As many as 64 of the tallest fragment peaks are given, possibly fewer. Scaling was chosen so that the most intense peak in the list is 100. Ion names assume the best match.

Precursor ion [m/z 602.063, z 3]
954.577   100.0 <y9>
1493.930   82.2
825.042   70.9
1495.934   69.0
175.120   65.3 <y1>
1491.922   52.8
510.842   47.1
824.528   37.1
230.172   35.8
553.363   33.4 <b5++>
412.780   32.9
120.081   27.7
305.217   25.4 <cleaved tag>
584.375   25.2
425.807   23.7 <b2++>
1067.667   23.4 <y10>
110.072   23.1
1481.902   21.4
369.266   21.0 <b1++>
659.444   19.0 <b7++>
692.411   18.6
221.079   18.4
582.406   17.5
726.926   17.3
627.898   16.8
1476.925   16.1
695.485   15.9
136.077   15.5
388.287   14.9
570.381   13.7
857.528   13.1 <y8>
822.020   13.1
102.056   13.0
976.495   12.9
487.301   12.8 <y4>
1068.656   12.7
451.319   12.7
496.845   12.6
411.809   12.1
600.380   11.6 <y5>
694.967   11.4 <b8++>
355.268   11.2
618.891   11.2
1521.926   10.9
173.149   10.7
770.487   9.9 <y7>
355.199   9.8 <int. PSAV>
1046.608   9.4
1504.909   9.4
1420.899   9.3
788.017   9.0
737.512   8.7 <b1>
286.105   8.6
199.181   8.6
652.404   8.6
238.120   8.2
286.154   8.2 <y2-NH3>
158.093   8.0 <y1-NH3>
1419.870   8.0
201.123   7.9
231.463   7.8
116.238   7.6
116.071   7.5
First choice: [TMTpro]-K[TMTpro]LPSAVIALQR [near certain, 99%]
Mods: a TMTpro tag on the N-terminus and a TMTpro tag on K1
Formula: C70[13C]14H148N18[15N]4O20
Protein: IQ calmodulin-binding motif-containing protein 1 (Iqcb1, Q8BP00)
Protein positions: 316-326
Species: Mus musculus
Residues whose order the peaks leave open: L9-Q10

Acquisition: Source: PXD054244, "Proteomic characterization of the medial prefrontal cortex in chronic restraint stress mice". The sample comes from Mus musculus. Sample details: material: medial prefrontal cortex. Proteolytic enzyme: trypsin. Measured on Orbitrap Fusion Lumos.